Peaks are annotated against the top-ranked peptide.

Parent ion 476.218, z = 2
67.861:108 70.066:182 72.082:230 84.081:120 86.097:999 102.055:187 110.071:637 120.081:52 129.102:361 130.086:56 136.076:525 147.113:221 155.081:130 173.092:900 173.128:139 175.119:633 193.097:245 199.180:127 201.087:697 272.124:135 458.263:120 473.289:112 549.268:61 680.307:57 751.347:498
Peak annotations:
  147.113 y1 +K
  549.268 y5
  680.307 y6 +M
  751.347 y7 +A
  201.087 b2 +AE
  272.124 b3 +A
  129.102 y1-H2O
  130.086 y1-NH3
  173.092 a2
  84.081 imm(K-NH3)
  102.055 imm(E)
Proposed sequence: AEAMAEAMK
How sure: almost certain, 99%
Calculated monoisotopic mass: 950.4201 Da
Bonds covered: 4 of 8
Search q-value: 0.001
From protein: NADH-quinone oxidoreductase subunit G (nuoG, Q88FH2)
Order not shown by the fragments: A1-E2, A5-M8

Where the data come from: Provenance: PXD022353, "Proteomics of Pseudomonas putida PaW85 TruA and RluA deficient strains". Organism: Pseudomonas putida KT2440. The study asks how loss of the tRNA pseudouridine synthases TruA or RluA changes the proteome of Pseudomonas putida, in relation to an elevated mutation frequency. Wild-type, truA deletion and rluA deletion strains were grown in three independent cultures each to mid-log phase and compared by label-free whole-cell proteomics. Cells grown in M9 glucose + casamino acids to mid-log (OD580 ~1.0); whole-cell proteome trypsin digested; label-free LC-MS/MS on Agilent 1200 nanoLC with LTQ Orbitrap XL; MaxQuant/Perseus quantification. Sample details: strain: PaW85 (KT2440 isogenic); material: whole cells; genotype: truA deletion; medium: M9 glucose + casamino acids; time: mid-log phase. Proteins were cut into peptides with trypsin. Instrument used: LTQ Orbitrap XL.